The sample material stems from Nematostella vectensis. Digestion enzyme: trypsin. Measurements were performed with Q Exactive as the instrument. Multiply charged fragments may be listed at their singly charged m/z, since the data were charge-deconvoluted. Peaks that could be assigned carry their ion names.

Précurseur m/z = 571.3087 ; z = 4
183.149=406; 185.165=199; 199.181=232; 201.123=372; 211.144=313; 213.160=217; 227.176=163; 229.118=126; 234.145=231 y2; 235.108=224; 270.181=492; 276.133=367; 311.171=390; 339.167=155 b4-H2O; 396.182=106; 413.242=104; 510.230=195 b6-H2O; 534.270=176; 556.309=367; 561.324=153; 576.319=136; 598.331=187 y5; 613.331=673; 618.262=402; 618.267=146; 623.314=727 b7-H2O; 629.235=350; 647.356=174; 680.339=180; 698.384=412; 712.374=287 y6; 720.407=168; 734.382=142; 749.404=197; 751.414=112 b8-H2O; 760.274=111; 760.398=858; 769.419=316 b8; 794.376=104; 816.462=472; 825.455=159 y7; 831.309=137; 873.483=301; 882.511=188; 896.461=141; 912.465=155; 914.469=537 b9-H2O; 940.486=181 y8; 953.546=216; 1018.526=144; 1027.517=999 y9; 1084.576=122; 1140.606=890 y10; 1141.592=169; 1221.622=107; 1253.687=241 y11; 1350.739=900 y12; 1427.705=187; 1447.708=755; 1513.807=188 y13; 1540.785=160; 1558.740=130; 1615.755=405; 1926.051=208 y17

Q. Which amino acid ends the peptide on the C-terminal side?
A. It is lysine (K).

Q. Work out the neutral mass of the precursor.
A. Computed: 2281.206 Da. Method: (m/z − 1.00728) × 4.

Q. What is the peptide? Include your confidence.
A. EGGLGNLKYPLLSDINHQVSK (prob. 0.99)

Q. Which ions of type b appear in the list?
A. b8.

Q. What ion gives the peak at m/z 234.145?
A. The identity of the m/z 234.145 peak is y2: the last 2 residues (SK), charge 1+.